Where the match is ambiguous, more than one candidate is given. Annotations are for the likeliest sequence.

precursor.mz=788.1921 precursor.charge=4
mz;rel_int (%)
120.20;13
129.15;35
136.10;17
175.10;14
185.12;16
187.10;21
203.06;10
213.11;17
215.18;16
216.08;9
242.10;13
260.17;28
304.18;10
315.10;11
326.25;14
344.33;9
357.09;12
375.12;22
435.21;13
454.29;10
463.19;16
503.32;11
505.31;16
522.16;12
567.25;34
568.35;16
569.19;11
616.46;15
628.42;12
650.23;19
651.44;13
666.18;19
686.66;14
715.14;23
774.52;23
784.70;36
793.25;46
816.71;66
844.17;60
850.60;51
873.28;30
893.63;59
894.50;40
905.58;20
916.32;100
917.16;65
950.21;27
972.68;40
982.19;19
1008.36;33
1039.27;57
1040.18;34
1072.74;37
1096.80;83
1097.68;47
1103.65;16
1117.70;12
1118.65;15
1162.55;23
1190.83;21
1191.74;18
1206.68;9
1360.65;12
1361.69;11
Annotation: {"y(1) +R": 175.10, "y(14)²⁺": 793.25, "y(15)²⁺ +D": 850.60, "y(16)²⁺ +M": 916.32, "y(17)²⁺ +L": 972.68, "y(18)²⁺ +A": 1008.36, "b(2) +LK": 242.10, "b(4) +VI": 454.29, "b(12)": 1206.68, "b(11)-H2O": 1117.70, "b(11)-NH3": 1118.65, "b(5) or y(15)³⁺": 567.25, "y(12)²⁺ or y(20)³⁺": 715.14, "y(6)-H2O or b(15)-H2O²⁺": 774.52}
Peptide candidates:
1) LKVILPDDIGAALMDGVVLCHLANHIRPR: high
Modified residues: none
Elemental formula: C140H237N41O37S2
Precursor error: +0.9 ppm
Bonds covered: 8 of 28
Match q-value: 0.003

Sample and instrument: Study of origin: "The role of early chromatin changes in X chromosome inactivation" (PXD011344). Derived from Mus musculus. Recorded for this sample: strain: TX1072 female embryonic stem cell line or derived clone; material: embryonic stem cell nuclear extract; extract: anti-FLAG immunoprecipitation, on-bead digest. Proteolysis: trypsin. Precursors were fragmented using HCD; instrument: Orbitrap Fusion. Expect fragment mass errors of up to 0.5 m/z.